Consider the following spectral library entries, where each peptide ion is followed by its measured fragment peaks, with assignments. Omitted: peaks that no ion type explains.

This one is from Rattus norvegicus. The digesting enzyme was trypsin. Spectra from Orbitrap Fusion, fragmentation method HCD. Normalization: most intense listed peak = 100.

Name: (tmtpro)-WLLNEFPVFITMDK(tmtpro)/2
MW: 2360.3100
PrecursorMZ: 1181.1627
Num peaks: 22
120.081 7 imm F
197.128 11 internal-PV
305.215 45 intact tag
344.198 18 internal-FPV
451.319 48 y_1
457.281 7 internal-PVFI
463.299 43 a_1
491.293 100 b_1
558.330 8 internal-PVFIT
566.347 23 y_2
604.378 63 b_2
697.387 27 y_3
717.461 46 b_3
798.433 28 y_4
831.504 27 b_4
911.518 13 y_5
932.549 17 a_5
960.546 55 b_5
1058.584 21 y_6
1107.615 33 b_6
1204.668 10 b_7
1254.705 22 y_8
Confidence in the match: 99%

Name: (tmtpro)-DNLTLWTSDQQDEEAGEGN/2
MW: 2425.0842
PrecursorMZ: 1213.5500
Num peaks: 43
159.076 6 internal-GE-28
159.091 15 imm W
173.056 19 y_2-17
187.071 37 internal-GE
190.082 35 y_2
227.066 9 internal-DE-18
240.098 8 internal-EAG-18
241.082 8 internal-EE-18
244.093 34 internal-DQ
245.077 13 internal-DE
257.124 7 internal-QQ
258.108 10 internal-EAG
259.092 8 internal-EE
301.114 7 y_3-18
305.214 7 intact tag
312.119 7 internal-EEA-18
315.130 10 internal-AGEG
330.129 5 internal-EEA
355.125 19 internal-QDE-18
356.109 9 internal-DEE-18
358.136 15 y_4-18
372.151 11 internal-DQQ
373.135 9 internal-QDE
374.119 10 internal-DEE
376.146 9 y_4
420.241 38 b_1
429.172 8 y_5-18
447.183 12 y_5
506.289 5 a_2
534.284 42 b_2
619.373 19 a_3
647.368 53 b_3
720.421 10 a_4
730.405 41 b_4-18
748.416 100 b_4
833.504 19 a_5
843.489 41 b_5-18
861.499 93 b_5
1019.582 15 a_6
1047.579 24 b_6
1130.614 6 b_7-18
1148.626 10 b_7
1350.684 5 b_9
Confidence in the match: 99%

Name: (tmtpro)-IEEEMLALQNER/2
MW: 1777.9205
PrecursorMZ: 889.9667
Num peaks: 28
158.092 15 y_1-17
175.119 100 y_1
244.093 9 internal-NE
304.161 16 y_2
305.214 62 intact tag
388.136 10 internal-EEE
390.304 56 a_1
401.178 17 y_3-17
418.205 14 y_3
418.298 90 b_1
529.236 12 y_4-17
546.263 20 y_4
547.341 31 b_2
659.346 16 y_5
676.383 20 b_3
730.385 26 y_6
777.433 9 a_4
805.425 60 b_4
843.467 13 y_7
880.959 11 p-18^2+
936.466 57 b_5
974.507 41 y_8
1049.550 35 b_6
1103.552 40 y_9
1120.586 50 b_7
1232.592 40 y_10
1233.667 9 b_8
1361.634 66 y_11
Confidence in the match: 99%

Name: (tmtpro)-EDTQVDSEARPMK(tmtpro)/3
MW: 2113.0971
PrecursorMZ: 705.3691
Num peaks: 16
305.214 100 intact tag
340.210 15 y_3^2+
434.257 33 b_1
451.320 74 y_1
453.779 57 y_5^2+
549.284 52 b_2
561.816 54 y_7^2+
679.413 72 y_3
718.353 29 b_10^2+
778.390 18 b_4
783.417 38 y_11^2+
906.551 21 y_5
992.485 43 b_6
1122.626 16 y_7
1237.656 14 y_8
1238.655 15 y_8 iso1
Confidence in the match: 99%